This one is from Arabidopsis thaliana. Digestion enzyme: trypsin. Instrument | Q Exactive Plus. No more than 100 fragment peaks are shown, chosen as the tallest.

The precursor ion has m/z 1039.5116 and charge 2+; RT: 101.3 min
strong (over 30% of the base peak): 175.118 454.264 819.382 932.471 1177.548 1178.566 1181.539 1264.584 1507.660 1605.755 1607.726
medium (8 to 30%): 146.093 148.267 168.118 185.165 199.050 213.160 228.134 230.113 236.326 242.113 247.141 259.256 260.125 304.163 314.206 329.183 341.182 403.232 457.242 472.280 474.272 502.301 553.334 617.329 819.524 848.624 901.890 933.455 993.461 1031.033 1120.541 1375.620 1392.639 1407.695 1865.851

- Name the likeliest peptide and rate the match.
  LVTGTVDQSGGMLSDDVVER (0.99)

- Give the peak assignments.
  * 175.118 = y1
* 304.163 = y2
* 403.232 = y3
* 502.301 = y4
* 617.329 = y5
* 819.382 = y7
* 932.471 = y8
* 1120.541 = y10
* 1177.548 = y11
* 1264.584 = y12
* 1392.639 = y13
* 1507.660 = y14
* 1865.851 = y18
* 213.160 = b2
* 314.206 = b3
* 472.280 = b5
* 1375.620 = y13-NH3
* 454.264 = b5-H2O
* 553.334 = b6-H2O
* 185.165 = a2
* 242.113 = internal TGT-H2O
* 260.125 = internal TGT

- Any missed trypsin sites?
  None were missed.